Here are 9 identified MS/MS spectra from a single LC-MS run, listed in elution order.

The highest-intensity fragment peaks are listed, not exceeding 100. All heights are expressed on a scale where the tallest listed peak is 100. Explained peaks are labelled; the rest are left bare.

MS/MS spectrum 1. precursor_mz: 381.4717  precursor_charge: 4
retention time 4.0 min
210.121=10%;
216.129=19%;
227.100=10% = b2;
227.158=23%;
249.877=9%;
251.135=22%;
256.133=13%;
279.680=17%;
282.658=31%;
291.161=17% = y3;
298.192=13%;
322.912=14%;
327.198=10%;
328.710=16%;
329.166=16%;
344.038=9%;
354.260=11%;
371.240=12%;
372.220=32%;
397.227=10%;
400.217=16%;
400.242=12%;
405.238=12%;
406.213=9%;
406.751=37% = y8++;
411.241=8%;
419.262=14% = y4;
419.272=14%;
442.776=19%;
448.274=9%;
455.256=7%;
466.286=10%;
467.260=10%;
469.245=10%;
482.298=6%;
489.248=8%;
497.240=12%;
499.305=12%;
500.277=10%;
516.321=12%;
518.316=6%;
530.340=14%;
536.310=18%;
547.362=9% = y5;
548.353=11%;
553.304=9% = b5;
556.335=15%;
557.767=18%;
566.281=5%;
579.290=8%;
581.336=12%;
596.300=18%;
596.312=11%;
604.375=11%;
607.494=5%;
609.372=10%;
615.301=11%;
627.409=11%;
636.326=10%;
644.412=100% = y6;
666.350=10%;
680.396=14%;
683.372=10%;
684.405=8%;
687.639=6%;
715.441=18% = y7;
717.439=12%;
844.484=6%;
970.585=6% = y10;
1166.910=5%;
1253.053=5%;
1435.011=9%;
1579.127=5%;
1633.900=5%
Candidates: {"PEPTKSAPAPKKGSK": "99%"}
Formula: C67H115N19O21; Theoretical neutral mass: 1521.8515 Da; Mass error: +4.1 ppm; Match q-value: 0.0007; Order taken from the database: P1-E2, P3-K5, S6-A7, G13-K15

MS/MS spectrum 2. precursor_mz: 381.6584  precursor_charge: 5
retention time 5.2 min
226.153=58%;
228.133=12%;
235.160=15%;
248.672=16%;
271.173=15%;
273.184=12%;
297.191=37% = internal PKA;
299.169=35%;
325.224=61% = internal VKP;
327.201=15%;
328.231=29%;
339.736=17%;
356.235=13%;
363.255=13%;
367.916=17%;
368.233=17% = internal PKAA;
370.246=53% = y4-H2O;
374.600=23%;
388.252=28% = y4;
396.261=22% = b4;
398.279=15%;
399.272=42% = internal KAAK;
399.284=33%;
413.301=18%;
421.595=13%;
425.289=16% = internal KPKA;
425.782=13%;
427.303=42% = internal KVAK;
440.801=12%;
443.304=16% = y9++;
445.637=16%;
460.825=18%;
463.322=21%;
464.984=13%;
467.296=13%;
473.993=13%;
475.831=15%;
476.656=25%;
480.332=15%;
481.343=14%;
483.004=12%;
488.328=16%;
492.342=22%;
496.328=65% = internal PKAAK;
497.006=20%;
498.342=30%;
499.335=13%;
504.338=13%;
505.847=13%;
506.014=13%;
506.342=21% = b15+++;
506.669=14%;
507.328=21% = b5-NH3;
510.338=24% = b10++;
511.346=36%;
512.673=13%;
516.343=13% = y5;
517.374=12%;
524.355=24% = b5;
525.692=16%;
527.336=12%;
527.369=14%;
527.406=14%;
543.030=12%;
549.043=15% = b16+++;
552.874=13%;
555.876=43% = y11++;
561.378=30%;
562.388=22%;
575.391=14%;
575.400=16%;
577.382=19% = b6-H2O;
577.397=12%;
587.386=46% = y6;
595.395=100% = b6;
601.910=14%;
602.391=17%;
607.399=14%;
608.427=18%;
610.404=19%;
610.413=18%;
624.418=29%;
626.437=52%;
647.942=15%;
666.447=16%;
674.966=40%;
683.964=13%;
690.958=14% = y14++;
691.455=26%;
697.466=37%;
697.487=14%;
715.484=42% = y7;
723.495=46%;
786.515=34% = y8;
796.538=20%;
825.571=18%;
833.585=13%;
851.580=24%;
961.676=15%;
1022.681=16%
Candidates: {"AVKPKAAKPKVAKAKKVAA": "99%"}
Formula: C88H162N26O20; Theoretical neutral mass: 1903.2459 Da; Mass error: +5.1 ppm; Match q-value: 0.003; Order taken from the database: A1-P4, A7-K8, P9-K10, V17-A19

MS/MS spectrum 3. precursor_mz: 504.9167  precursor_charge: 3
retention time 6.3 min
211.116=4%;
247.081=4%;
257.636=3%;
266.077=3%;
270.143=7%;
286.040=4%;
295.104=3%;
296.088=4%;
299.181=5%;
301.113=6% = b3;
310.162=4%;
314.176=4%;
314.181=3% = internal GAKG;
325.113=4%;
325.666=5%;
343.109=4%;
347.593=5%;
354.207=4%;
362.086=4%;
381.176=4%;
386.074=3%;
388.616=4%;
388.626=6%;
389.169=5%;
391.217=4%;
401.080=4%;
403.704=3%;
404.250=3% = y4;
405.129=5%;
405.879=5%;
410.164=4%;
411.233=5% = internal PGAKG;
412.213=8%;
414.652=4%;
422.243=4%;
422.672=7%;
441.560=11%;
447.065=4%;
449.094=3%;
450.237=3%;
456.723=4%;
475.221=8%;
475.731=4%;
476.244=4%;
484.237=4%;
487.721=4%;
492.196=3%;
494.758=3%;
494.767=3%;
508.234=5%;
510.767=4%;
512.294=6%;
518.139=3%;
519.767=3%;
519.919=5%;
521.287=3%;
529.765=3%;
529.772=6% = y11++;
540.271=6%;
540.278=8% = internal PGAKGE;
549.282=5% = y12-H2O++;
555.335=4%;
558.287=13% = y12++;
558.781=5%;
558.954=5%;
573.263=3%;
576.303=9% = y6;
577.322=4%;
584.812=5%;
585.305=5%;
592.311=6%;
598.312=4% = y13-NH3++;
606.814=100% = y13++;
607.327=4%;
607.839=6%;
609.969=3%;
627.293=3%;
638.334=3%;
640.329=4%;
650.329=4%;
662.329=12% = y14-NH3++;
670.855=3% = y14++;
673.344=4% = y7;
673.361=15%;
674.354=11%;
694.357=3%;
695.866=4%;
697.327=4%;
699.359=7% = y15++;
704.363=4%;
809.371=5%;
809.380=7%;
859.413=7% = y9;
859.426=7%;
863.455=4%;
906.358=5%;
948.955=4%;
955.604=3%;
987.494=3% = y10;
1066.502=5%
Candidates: {"DGQPGAKGEPGDTGVK": "99%"}
Formula: C62H101N19O25; Theoretical neutral mass: 1511.7216 Da; Mass error: +4.4 ppm; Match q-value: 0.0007; Order taken from the database: G8-E9, G11-D12, T13-K16

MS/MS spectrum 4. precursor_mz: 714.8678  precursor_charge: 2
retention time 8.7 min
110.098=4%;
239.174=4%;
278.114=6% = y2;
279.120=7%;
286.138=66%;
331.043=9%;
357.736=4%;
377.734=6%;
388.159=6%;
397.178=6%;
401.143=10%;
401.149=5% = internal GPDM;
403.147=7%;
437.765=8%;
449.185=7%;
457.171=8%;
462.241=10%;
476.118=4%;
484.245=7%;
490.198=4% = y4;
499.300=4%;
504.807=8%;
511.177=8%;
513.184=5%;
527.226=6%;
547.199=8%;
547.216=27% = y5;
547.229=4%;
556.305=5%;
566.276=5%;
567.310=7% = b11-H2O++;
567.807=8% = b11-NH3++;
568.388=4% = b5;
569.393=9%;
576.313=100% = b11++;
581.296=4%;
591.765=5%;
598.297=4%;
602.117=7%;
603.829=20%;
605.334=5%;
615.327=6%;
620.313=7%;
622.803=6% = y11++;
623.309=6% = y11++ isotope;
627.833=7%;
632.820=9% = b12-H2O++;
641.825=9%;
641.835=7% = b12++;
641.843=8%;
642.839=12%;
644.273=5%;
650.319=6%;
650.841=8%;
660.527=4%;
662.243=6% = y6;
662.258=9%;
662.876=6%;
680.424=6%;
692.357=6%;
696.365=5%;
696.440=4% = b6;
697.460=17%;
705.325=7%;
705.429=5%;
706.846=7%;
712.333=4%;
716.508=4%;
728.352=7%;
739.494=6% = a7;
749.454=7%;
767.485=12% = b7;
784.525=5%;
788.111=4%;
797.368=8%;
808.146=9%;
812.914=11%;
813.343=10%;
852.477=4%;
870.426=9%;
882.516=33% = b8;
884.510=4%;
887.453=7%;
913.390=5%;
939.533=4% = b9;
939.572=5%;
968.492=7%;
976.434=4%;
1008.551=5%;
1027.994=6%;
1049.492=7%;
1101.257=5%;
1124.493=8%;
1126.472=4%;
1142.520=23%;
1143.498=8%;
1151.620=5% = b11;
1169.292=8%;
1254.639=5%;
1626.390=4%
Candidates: {"ALVKRQADGPDMQ": "99%"}
Formula: C59H101N19O20S; Theoretical neutral mass: 1427.7191 Da; Mass error: +1.4 ppm; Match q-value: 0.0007; Order taken from the database: A1-L2, V3-R5, P10-D11

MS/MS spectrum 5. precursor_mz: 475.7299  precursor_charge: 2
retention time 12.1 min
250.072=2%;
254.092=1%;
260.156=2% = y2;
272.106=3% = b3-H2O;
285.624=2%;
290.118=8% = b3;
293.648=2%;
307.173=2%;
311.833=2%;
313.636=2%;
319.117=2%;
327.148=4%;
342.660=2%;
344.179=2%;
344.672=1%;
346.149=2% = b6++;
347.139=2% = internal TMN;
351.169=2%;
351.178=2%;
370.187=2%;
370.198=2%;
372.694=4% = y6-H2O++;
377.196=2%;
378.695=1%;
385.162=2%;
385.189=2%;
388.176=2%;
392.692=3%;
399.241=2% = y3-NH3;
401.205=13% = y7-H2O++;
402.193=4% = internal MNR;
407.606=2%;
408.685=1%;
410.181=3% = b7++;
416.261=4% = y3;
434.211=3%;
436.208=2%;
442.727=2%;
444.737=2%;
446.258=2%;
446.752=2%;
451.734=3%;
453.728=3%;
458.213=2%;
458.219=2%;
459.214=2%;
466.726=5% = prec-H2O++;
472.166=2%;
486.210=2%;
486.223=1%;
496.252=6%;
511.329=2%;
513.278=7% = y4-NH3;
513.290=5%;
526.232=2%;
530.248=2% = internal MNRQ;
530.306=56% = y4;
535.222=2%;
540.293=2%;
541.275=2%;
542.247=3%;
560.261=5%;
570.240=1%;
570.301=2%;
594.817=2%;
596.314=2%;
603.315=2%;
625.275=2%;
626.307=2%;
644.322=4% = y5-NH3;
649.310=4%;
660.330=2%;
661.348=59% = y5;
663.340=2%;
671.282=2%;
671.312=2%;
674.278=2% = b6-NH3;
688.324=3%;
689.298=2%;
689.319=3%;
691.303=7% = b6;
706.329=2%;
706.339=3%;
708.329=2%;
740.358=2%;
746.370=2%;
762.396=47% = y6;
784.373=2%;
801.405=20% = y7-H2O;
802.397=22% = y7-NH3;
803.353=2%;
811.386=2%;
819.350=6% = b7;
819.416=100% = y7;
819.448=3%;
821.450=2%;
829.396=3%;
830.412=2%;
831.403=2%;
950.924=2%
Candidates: {"MGTMNRQL": "99%"}
Formula: C37H67N13O12S2; Theoretical neutral mass: 949.4474 Da; Mass error: -2.2 ppm; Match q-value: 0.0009; Order taken from the database: none

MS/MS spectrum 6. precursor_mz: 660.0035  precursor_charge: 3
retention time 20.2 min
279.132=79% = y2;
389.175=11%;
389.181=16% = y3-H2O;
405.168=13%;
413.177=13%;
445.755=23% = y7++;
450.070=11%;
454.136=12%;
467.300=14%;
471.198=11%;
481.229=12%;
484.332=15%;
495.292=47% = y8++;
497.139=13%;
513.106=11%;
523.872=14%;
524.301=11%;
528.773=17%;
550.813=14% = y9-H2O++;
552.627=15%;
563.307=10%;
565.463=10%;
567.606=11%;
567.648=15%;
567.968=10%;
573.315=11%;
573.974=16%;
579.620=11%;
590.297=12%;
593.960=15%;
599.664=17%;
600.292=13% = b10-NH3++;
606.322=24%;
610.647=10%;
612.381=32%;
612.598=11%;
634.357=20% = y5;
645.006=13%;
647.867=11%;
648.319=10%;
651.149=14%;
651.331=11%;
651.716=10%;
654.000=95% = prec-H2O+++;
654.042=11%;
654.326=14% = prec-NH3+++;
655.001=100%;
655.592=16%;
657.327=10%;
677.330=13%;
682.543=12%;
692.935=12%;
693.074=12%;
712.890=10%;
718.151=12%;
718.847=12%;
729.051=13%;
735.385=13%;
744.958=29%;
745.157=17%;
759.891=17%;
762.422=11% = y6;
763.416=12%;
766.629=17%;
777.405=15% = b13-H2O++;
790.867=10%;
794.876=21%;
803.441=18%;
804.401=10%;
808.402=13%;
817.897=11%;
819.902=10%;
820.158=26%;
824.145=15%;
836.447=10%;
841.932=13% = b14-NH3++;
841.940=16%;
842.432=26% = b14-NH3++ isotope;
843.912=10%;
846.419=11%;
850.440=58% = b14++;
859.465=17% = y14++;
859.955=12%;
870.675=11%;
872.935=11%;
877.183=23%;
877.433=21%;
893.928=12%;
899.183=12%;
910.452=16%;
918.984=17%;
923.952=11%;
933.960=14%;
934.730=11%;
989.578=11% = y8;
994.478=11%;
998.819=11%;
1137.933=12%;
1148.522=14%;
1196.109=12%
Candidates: {"EMNKDLEEVKQKVQPY": "90%"}
Formula: C86H140N22O29S; Theoretical neutral mass: 1976.9877 Da; Mass error: +0.5 ppm; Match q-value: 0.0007; Order taken from the database: E1-M2, N3-E8, K12-Q14, P15-Y16

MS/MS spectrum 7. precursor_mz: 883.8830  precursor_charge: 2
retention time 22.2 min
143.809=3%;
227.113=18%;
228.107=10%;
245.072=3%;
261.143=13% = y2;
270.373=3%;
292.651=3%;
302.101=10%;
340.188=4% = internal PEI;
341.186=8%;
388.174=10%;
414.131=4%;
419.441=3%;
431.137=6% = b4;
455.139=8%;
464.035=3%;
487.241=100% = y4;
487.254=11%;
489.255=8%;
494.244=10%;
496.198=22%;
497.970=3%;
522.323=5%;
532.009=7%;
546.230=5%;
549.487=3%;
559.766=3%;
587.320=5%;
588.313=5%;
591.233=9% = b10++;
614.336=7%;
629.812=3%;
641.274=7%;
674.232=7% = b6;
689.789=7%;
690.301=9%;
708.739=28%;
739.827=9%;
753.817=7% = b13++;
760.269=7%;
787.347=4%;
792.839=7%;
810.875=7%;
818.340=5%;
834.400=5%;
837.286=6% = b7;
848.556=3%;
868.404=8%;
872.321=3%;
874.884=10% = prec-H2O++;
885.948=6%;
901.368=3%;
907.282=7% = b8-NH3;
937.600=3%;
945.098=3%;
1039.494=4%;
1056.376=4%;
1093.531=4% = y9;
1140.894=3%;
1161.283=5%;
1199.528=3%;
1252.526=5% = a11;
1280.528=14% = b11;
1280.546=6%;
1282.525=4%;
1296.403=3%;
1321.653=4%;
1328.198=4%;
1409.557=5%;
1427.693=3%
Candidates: {"DEEGENYSKEVPEIE": "90%"}
Formula: C74H111N17O33; Theoretical neutral mass: 1765.7530 Da; Mass error: -0.9 ppm; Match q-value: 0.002; Order taken from the database: D1-G4, E5-N6, S8-E10, P12-E13, I14-E15

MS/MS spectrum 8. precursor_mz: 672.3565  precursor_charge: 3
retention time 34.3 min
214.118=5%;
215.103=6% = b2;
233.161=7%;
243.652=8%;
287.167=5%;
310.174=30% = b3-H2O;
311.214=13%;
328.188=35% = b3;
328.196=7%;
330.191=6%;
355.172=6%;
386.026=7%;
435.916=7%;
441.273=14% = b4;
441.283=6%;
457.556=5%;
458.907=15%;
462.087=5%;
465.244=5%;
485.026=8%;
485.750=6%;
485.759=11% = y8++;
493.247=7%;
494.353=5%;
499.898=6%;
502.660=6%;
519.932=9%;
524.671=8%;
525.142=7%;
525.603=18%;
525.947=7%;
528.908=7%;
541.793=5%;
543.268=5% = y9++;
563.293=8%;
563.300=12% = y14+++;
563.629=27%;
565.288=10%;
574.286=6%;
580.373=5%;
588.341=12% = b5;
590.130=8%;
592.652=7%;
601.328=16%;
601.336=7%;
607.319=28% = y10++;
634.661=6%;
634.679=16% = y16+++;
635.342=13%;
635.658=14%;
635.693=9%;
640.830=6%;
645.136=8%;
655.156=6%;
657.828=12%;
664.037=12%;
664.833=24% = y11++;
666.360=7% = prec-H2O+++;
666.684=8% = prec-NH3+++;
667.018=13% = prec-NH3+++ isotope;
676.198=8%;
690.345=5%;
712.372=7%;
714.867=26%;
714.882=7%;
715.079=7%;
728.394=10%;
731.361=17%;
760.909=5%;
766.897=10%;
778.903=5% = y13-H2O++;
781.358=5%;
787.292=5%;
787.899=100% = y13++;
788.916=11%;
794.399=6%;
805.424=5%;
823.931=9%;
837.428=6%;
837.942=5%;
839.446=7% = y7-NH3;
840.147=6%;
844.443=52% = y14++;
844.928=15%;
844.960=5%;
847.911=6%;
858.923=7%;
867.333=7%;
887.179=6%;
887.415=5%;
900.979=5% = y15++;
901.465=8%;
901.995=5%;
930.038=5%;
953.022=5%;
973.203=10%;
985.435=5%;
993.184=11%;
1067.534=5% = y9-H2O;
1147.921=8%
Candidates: {"[+42.0106]-ATLIFVDKDNEEPGRRL": "99%"}
Formula: C88H143N25O29; Theoretical neutral mass: 2014.0484 Da; Mass error: -0.3 ppm; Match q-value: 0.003; Order taken from the database: N10-L17

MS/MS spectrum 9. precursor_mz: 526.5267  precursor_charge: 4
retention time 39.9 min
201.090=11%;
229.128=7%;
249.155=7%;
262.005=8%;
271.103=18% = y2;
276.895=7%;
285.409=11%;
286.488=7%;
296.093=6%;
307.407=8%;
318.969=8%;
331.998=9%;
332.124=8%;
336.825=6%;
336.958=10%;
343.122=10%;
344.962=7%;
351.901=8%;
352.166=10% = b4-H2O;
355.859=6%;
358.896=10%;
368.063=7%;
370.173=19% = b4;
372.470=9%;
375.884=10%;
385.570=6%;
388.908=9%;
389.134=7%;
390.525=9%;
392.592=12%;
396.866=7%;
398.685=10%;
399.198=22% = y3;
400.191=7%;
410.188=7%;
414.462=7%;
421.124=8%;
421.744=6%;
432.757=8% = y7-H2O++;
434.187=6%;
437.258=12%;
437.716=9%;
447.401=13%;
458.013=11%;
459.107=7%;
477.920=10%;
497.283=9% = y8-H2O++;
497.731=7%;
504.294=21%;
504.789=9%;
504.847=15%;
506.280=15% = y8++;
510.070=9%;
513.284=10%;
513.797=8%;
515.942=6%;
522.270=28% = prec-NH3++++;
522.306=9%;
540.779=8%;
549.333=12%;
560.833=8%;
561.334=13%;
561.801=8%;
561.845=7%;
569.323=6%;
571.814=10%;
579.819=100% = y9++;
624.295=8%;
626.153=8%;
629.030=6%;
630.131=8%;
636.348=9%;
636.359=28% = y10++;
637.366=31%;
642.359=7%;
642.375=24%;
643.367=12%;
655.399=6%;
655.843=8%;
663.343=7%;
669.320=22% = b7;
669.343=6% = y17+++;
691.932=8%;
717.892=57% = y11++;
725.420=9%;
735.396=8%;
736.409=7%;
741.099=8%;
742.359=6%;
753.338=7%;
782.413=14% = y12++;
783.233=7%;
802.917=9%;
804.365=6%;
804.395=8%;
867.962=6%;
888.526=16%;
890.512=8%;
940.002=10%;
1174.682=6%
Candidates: {"PQGSLGEYLFERLTLKHD": "99%"}
Formula: C95H147N25O29; Theoretical neutral mass: 2102.0797 Da; Mass error: -0.9 ppm; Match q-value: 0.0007; Order taken from the database: Q2-S4, L5-G6, E11-L15, H17-D18

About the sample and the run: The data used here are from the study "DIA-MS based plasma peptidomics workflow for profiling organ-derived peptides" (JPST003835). Taxonomy: Mus musculus. Sample details: material: plasma; extract: endogenous peptide extract. The spectra come from peptides that were not subjected to protease digestion. Spectrometer: timsTOF HT.